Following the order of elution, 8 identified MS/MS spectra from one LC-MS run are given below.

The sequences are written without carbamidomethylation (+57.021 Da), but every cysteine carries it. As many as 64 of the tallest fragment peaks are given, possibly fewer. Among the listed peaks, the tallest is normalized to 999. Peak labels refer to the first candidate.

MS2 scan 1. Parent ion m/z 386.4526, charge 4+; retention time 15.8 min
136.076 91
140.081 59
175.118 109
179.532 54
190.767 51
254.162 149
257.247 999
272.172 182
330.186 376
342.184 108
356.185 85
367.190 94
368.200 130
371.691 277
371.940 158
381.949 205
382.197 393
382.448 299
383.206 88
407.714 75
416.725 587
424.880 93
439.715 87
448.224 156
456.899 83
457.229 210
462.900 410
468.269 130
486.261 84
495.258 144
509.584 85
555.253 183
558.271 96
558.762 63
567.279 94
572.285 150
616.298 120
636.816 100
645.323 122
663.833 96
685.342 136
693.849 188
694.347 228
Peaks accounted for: 175.118 is y1 +R, 272.172 is y2 +P, 368.200 is y6++, 416.725 is y7++ +P, 330.186 is y8+++ +R, 645.323 is y11++ +EGD, 693.849 is y12++ +P, 462.900 is y12+++, 254.162 is b2 +RP, 383.206 is b3 +E, 555.253 is b5 +GD, 356.185 is b6++ +R, 448.224 is b8++ +PS, 558.271 is b10++ +YG, 456.899 is b12+++ +RP, 468.269 is y4-NH3, 486.261 is y8-NH3++, 572.285 is y10-NH3++, 636.816 is y11-NH3++, 685.342 is y12-NH3++, 439.715 is b8-NH3++, 381.949 is precursor-H2O++++, 382.197 is precursor-NH3++++, 136.076 is Imm-Y, 382.448 is precursor-NH3++++ iso1, 694.347 is y12++ iso1
Candidate: RPEGDRPSYGRPR (high)
Mods: none
Elemental formula: C64H103N25O20

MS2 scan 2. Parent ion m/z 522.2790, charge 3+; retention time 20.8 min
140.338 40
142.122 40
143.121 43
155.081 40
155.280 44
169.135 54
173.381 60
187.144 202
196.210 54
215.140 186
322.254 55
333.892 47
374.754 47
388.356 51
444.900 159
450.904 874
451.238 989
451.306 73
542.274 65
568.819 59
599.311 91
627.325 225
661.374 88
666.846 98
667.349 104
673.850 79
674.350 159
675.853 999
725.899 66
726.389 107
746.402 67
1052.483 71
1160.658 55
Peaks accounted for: 746.402 is y6, 542.274 is y9++ +EAH, 627.325 is y11++ +GI, 675.853 is y12++ +P, 450.904 is y12+++, 215.140 is b2 +IT, 666.846 is y12-H2O++, 187.144 is a2, 451.238 is y12+++ iso1, 667.349 is y12-H2O++ iso1
Candidate: ITPGIEAHTHAYVR (fairly high)
Mods: none
Elemental formula: C70H109N21O20

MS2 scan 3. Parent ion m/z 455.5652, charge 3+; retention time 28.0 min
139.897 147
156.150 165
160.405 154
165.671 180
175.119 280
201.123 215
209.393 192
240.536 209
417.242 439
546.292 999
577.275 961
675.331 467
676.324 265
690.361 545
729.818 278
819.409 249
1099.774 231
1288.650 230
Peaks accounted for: 175.119 is y1 +R, 417.242 is y3 +LE, 546.292 is y4 +E, 675.331 is y5 +E, 577.275 is b5, 690.361 is b6 +L, 819.409 is b7 +E
Candidate: YRGAELEELER (high)
Mods: none
Elemental formula: C58H93N17O21

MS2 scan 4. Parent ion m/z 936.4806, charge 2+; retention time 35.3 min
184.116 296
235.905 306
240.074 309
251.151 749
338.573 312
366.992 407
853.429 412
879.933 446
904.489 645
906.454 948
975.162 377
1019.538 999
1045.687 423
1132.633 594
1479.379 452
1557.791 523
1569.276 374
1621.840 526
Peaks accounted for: 906.454 is y9, 1019.538 is y10 +L, 1132.633 is y11 +L, 1621.840 is y15, 879.933 is y16++ +H, 251.151 is b2 +IH, 853.429 is b7, 904.489 is precursor-CH4SO++
Candidate: IHNM[Oxidation]DLLLGSVNSDLSK (fairly high)
Mods: oxidation on M4
Elemental formula: C79H134N22O28S

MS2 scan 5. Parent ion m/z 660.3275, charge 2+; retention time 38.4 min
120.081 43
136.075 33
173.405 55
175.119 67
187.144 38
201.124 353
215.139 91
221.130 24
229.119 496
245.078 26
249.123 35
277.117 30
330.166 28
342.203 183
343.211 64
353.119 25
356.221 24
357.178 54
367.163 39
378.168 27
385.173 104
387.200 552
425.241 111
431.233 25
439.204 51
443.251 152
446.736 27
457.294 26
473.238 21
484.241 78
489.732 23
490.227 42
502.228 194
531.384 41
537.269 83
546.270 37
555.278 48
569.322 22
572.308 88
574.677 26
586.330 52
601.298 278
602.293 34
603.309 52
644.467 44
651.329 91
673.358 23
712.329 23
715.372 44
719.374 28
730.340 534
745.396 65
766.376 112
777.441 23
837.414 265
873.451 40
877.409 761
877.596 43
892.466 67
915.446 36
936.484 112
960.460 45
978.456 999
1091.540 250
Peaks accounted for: 175.119 is y1 +R, 387.200 is y3 +PD, 502.228 is y4 +D, 601.298 is y5 +V, 730.340 is y6 +E, 877.409 is y7 +F, 439.204 is y7++, 978.456 is y8 +T, 489.732 is y8++, 1091.540 is y9 +L, 546.270 is y9++, 229.119 is b2 +DL, 342.203 is b3 +L, 443.251 is b4 +T, 712.329 is y6-H2O, 537.269 is y9-H2O++, 425.241 is b4-H2O, 572.308 is b5-H2O, 915.446 is b8-H2O, 201.124 is a2, 651.329 is precursor-H2O++, 187.144 is internal LT-CO, 215.139 is internal LT, 221.130 is internal TF-CO, 249.123 is internal TF, 277.117 is internal FE, 378.168 is internal TFE, 120.081 is Imm-F
Candidate: DLLTFEVDPDR (high)
Mods: none
Elemental formula: C58H90N14O21

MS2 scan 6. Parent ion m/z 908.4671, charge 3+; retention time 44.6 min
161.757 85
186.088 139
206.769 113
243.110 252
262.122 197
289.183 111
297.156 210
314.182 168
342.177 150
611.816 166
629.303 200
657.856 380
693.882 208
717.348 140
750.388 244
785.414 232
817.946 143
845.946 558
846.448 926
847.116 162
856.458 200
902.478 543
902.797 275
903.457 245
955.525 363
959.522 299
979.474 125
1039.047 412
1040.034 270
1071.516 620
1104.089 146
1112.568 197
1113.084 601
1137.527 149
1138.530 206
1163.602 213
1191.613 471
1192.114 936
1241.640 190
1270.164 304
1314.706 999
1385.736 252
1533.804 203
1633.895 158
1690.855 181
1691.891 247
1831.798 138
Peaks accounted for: 785.414 is y7, 856.458 is y8 +A, 955.525 is y9 +V, 1314.706 is y12 +PYV, 657.856 is y12++, 1385.736 is y13 +A, 1690.855 is y16 +GTF, 845.946 is y16++, 902.478 is y17++ +L, 1039.047 is y19++ +CL, 1112.568 is y20++ +F, 1191.613 is y22++ +GT, 186.088 is b2 +GQ, 243.110 is b3 +G, 342.177 is b4 +V, 629.303 is b7-H2O, 314.182 is a4, 902.797 is precursor-NH3+++, 846.448 is y16++ iso1, 1192.114 is y22++ iso1
Candidate: GQGVGTFCLLGTFAPYVVAHESSVVK (fairly high)
Mods: only the fixed ones
Elemental formula: C124H191N31O36S

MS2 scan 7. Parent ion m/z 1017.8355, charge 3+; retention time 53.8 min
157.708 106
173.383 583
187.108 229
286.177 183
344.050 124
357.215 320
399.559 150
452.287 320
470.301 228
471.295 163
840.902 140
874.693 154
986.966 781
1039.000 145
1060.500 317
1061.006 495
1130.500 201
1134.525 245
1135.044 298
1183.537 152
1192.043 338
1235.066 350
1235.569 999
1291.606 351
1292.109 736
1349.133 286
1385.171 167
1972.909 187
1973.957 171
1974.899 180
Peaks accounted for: 1130.500 is y11, 1972.909 is y19, 986.966 is y19++, 1060.500 is y20++ +F, 1235.066 is y23++ +SDF, 1291.606 is y24++ +L, 187.108 is b2 +SV, 286.177 is b3 +V, 357.215 is b4 +A, 470.301 is b5 +L, 452.287 is b5-H2O, 1061.006 is y20++ iso1, 1235.569 is y23++ iso1, 1292.109 is y24++ iso1
Candidate: SVVALLSDFFPMTTGELIHVDGGYHAFGA (fairly high)
Mods: none
Elemental formula: C141H207N33O41S

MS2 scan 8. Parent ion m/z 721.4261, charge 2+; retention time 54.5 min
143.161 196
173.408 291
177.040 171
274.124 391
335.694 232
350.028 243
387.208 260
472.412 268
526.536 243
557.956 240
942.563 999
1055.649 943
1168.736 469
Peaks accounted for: 942.563 is y8, 1055.649 is y9 +I, 1168.736 is y10 +L, 274.124 is b3 +MAA, 387.208 is b4 +L
Candidate: MAALIEDLLLLAR (fairly high)
Mods: none
Elemental formula: C65H116N16O18S

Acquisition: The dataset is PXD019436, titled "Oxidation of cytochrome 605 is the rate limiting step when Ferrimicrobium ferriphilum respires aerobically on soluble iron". Species: Ferrimicrobium acidiphilum DSM 19497. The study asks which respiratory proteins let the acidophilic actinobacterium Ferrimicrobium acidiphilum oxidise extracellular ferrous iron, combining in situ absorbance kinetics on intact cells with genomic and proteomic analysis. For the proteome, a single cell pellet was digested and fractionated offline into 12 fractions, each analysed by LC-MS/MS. Sample details: strain: DSM 19497; material: cells. The proteins underwent trypsin digestion. Spectra were acquired by HCD fragmentation; the instrument was Orbitrap Fusion.